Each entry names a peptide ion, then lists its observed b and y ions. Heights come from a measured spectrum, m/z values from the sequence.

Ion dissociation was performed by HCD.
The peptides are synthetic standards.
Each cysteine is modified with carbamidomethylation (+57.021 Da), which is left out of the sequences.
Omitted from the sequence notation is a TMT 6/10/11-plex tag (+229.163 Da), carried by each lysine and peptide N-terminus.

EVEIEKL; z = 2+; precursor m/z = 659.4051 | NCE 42
132.102 1 y_1
359.213 97 b_1
458.281 40 b_2
489.360 42 y_2
587.324 100 b_3
593.858 10 b_6^2+
618.402 40 y_3
700.408 30 b_4
731.486 19 y_4
829.450 28 b_5
860.529 12 y_5
959.597 20 y_6

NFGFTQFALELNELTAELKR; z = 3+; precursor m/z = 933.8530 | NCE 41
175.119 48 y_1
323.234 9 y_3^2+
344.213 84 b_1
473.798 12 y_6^2+
491.282 30 b_2
530.340 10 y_7^2+
548.303 84 b_3
645.461 23 y_3
651.883 11 y_9^2+
695.371 88 b_4
796.419 54 b_5
845.541 17 y_5
924.478 100 b_6
946.588 23 y_6
1059.672 18 y_7
1071.546 25 b_7
1142.583 29 b_8
1302.758 14 y_9
1415.842 14 y_10

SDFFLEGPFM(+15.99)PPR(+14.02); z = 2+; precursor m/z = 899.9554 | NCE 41
189.135 21 y_1
286.187 4 y_2
317.202 16 b_1
383.240 25 y_3
432.229 100 b_2
579.298 45 b_3
726.366 60 b_4
774.397 1 y_6
831.418 2 y_7
839.450 34 b_5
968.493 29 b_6
1025.514 32 b_7
1122.567 2 b_8
1269.635 5 b_9

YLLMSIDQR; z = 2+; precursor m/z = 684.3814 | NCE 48
175.119 37 y_1
303.178 100 y_2
393.234 57 b_1
418.204 2 y_3
506.318 44 b_2
531.289 1 y_4
618.321 1 y_5
619.402 30 b_3
749.361 2 y_6
750.442 9 b_4
837.474 3 b_5
862.445 1 y_7

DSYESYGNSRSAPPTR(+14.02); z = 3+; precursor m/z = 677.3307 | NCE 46
189.135 100 y_1
242.648 5 y_4^2+
290.182 3 y_2
345.197 33 b_1
387.235 14 y_3
432.229 38 b_2
443.249 2 y_8^2+
484.288 42 y_4
555.325 17 y_5
595.292 37 b_3
642.357 23 y_6
653.829 3 y_12^2+
694.818 6 b_10^2+
724.335 52 b_4
738.334 6 b_11^2+
773.852 5 b_12^2+
811.367 30 b_5
974.430 4 b_6
1031.452 5 b_7

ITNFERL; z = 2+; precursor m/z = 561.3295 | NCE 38
132.102 14 y_1
288.203 43 y_2
444.302 42 b_2
495.782 51 b_6^2+
558.345 100 b_3
564.314 9 y_4
678.357 17 y_5
705.413 64 b_4
779.405 9 y_6
834.456 58 b_5

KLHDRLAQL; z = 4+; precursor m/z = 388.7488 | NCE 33
132.102 22 y_1
279.862 4 b_3^3+
294.218 23 b_1^2+
318.204 4 b_4^3+
350.760 35 b_2^2+
370.238 100 b_5^3+
407.933 38 b_6^3+
419.289 7 b_3^2+
431.612 70 b_7^3+
474.298 60 b_8^3+
476.803 27 b_4^2+
554.853 7 b_5^2+
611.395 3 b_6^2+
646.914 8 b_7^2+

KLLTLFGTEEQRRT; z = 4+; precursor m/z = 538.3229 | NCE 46
216.638 2 y_3^2+
276.167 7 y_2
280.667 23 y_4^2+
294.218 30 b_1^2+
345.188 7 y_5^2+
350.760 38 b_2^2+
407.302 56 b_3^2+
409.709 3 y_6^2+
457.826 100 b_4^2+
488.744 3 y_8^2+
514.368 48 b_5^2+
562.278 4 y_9^2+
587.428 6 b_1
587.902 12 b_6^2+
616.413 17 b_7^2+
618.820 8 y_10^2+
625.708 2 b_12^3+
666.936 2 b_8^2+
669.344 4 y_11^2+
689.369 1 y_5
700.512 2 b_2
725.886 3 y_12^2+
731.458 2 b_9^2+
782.428 2 y_13^2+
813.596 2 b_3
914.644 3 b_4
976.481 2 y_8
1027.728 1 b_5

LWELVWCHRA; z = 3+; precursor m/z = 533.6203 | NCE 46
192.111 2 y_3^2+
246.156 10 y_2
343.254 67 b_1
383.215 18 y_3
529.334 50 b_2
543.246 34 y_4
658.376 100 b_3
729.325 29 y_5
771.460 17 b_4
828.393 7 y_6
941.477 1 y_7

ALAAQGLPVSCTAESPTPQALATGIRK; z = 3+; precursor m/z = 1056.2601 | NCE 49
301.207 75 b_1
376.276 19 y_1
414.291 73 b_2
485.328 100 b_3
532.377 2 y_2
556.366 59 b_4
684.424 47 b_5
702.482 2 y_4
741.446 84 b_6
854.530 22 b_7
874.567 3 y_6
987.651 2 y_7
1058.688 3 y_8
1283.800 5 y_10
1481.900 1 y_12